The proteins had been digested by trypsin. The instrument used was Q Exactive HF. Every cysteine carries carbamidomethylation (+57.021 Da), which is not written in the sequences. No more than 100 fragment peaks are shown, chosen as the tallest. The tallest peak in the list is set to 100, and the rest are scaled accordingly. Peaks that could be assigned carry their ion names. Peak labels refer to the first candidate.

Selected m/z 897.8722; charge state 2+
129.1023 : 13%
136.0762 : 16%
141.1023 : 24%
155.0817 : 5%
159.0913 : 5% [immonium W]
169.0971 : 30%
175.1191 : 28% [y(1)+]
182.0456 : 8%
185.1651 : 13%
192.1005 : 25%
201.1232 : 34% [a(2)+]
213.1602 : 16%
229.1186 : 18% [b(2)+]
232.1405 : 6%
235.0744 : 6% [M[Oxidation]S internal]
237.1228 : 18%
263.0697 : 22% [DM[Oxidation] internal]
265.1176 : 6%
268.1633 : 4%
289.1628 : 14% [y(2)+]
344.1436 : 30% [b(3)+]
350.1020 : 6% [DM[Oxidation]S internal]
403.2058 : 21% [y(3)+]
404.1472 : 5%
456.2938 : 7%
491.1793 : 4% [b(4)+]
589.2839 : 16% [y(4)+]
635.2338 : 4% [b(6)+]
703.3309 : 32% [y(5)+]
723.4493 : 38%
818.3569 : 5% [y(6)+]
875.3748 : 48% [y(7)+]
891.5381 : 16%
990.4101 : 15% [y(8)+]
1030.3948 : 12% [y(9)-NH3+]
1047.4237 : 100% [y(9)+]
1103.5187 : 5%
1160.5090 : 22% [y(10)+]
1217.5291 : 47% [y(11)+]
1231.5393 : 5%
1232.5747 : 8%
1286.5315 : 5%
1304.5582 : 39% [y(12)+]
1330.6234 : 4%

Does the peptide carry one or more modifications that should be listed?
Yes - oxidation on M4.

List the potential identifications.
1. DLDM[Oxidation]SGLGDGDNWNNR (confidence 99%)

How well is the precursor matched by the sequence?
By calculation the m/z is 897.8710, which means an error of +1.3 ppm.